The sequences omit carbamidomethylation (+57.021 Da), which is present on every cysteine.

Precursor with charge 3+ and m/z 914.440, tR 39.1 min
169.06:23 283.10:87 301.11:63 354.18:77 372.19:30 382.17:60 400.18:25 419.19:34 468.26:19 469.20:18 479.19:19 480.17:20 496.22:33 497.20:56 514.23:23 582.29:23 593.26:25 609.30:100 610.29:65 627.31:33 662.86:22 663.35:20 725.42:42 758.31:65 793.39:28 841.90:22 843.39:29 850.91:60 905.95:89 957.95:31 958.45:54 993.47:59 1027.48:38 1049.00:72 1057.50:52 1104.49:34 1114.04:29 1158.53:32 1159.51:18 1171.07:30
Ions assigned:
419.19  y3
758.31  y6
1027.48  y9
1158.53  y10
843.39  y16++
957.95  y18++
993.47  y19++
1057.50  y20++
1114.04  y21++
1171.07  y22++
301.11  b3
400.18  b4
514.23  b5
627.31  b6
1049.00  y20-NH3++
169.06  b2-H2O
283.10  b3-H2O
382.17  b4-H2O
496.22  b5-H2O
497.20  b5-NH3
609.30  b6-H2O
372.19  a4
958.45  y18++ 13C
ID: EGNVNIQATQGGQTALMLGVSHDRED via the M+1 peak (90%)
Modifications: none
Formula: C111H182N36O43S
Theoretical neutral mass: 2739.2882 Da
Organism: Homo sapiens
Measured neutral mass: 2740.298 Da (M+1 peak)

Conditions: The material is from Homo sapiens. Peptide fragmentation: HCD.